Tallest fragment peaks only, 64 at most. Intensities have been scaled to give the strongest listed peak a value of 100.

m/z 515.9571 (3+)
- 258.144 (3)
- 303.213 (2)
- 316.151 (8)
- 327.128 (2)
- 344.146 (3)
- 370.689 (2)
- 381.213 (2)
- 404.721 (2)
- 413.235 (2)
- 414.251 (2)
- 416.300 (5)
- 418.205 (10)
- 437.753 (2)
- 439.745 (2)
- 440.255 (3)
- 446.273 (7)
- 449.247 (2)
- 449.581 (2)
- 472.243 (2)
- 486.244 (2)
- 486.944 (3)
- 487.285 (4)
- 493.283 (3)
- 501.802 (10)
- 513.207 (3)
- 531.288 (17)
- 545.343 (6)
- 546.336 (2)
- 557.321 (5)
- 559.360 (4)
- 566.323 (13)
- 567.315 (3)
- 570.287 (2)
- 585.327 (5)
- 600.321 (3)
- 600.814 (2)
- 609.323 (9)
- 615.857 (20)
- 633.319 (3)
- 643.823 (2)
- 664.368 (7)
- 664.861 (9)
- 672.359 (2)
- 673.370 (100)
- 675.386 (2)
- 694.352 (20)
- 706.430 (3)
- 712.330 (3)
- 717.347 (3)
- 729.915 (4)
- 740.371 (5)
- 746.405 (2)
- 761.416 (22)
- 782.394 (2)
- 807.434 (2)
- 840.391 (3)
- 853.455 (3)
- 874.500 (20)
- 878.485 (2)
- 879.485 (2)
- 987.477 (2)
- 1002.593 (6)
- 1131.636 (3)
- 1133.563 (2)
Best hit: SLDVEKLSEELRK
Estimated confidence: high, 90%
Mods: none; Molecular formula: C66H116N18O24; Theoretical neutral mass: 1544.8410 Da; Mass error: +5.5 ppm; Matched intensity: 65%; Protein match: DNA-directed RNA polymerase subunit beta' (rpoC, Q1D7U2); Position in protein: 192-204; Organism: Myxococcus xanthus; Neutral mass: 1544.849 Da; Order not fixed by the main ion series: S8-E9, R12-K13
Peaks accounted for:
303.213 y2
416.300 y3
545.343 y4
761.416 y6
381.213 y6 2+
874.500 y7
437.753 y7 2+
1002.593 y8
501.802 y8 2+
1131.636 y9
566.323 y9 2+
615.857 y10 2+
673.370 y11 2+
449.247 y11 3+
729.915 y12 2+
486.944 y12 3+
316.151 b3
672.359 b6
493.283 y8-NH3 2+
557.321 y9-H2O 2+
664.368 y11-H2O 2+
664.861 y11-NH3 2+
258.144 internal-EK
344.146 internal-DVE
472.243 internal-DVEK
449.581 y11 3+ isotope
Another precursor seems to contribute: KPMEPEQFITAVR [z=3] - y4 446.273, y5 559.360, y6 706.430, b6 712.330, b7 840.391

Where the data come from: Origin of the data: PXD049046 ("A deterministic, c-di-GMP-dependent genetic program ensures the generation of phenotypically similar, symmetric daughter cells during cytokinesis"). Taxon: Myxococcus xanthus. Experimental condition: material: cells; treatment: biotin 100 µM and cephalexin 35 µg/ml; time: 4 h; medium: 1% CTT liquid medium; extract: streptavidin enrichment of biotinylated proteins, on-bead tryptic digest. The protease here was trypsin. Fragmentation: HCD; instrument: Orbitrap Exploris 480.